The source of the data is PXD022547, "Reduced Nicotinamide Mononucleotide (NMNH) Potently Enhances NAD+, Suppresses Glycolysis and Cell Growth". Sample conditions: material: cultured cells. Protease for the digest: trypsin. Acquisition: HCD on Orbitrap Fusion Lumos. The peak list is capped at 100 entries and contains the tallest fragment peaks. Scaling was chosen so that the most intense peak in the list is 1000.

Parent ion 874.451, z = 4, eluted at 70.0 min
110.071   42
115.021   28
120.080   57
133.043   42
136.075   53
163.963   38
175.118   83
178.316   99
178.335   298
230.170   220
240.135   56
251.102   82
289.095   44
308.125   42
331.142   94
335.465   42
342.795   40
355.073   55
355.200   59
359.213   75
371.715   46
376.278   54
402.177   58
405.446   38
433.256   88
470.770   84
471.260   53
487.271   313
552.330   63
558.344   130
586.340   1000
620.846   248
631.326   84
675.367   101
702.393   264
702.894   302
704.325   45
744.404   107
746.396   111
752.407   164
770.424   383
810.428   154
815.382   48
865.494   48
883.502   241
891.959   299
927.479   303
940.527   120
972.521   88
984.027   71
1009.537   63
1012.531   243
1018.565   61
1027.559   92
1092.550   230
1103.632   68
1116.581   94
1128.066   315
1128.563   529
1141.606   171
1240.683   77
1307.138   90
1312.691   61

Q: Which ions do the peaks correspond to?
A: 586.340 (b3); 1128.563 (y19^2+ isotope); 770.424 (b5); 1128.066 (y19^2+); 487.271 (b2); 927.479 (y15^2+); 702.894 (y11^2+ isotope); 891.959 (y14^2+); 702.393 (y11^2+); 1012.531 (y17^2+); 883.502 (b6); 1092.550 (y18^2+); 230.170 (tag ion); 1141.606 (b9); 752.407 (b5-18); 810.428 (y13^2+); 558.344 (a3); 940.527 (b7); 746.396 (y8); 675.367 (y7); 331.142 (int VAC[+57.0215]); 1027.559 (b8); 175.118 (y1); 1240.683 (b10); 359.213 (b1); 984.027 (y16^2+); 552.330 (y9^2+); 355.200 (int PSLG); 402.177 (int AC[+57.0215]GL); 136.075 (immonium Y); 865.494 (b6-18); 289.095 (int AC[+57.0215]G); 110.071 (immonium H); 133.043 (immonium C(cam))

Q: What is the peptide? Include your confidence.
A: [+229.1629]-EQVPSLGSNVAC[+57.0215]GLAYTDYHK[+229.1629]AAMGLGAR
Reliability: 99%

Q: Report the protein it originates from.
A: 2-hydroxyacyl-CoA lyase 2 (ILVBL, A1L0T0), residues 557 to 585.

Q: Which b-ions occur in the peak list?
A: b1, b2, b3, b5, b6, b7, b8, b9 and b10.

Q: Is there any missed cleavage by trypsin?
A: 1, namely after K21.

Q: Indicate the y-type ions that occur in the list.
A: y1, y7, y8, y9, y11, y13, y14, y15, y16, y17, y18 and y19.